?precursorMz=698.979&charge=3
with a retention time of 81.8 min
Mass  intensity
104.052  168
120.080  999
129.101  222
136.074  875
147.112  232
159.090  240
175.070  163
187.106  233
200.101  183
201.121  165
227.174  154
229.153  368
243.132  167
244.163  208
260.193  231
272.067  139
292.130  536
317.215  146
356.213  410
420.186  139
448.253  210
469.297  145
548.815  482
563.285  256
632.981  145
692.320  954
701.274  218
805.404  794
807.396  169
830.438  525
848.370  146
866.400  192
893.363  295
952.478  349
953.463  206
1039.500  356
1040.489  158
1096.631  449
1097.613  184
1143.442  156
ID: SSTNEKDMYSFLEDMGLK
Match confidence: 99%
Alternative assignments: none in contention
PTMs: none
Formula: C89H139N21O33S2
Calculated monoisotopic mass: 2093.9286 Da
Matched intensity: 53%
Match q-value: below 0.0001
Protein match: Alpha-2-macroglobulin (A2M, P01023)
Termini: one end was not made by the enzyme
Peak labels: immonium M at 104.052, immonium F at 120.080, y1-H2O at 129.101, immonium Y at 136.074, y1 at 147.112, b2 at 175.070, internal LE at 243.132, y2 at 260.193, y3 at 317.215, y4 at 448.253, y5 at 563.285, y6 at 692.320, y7 at 805.404, b8 at 893.363, y8 at 952.478, y9 at 1039.500, b10 at 1143.442

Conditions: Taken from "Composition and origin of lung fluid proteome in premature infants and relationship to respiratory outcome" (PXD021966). Species of origin: Homo sapiens. The peptides result from digestion with trypsin. Instrument: Q Exactive; fragmentation: HCD.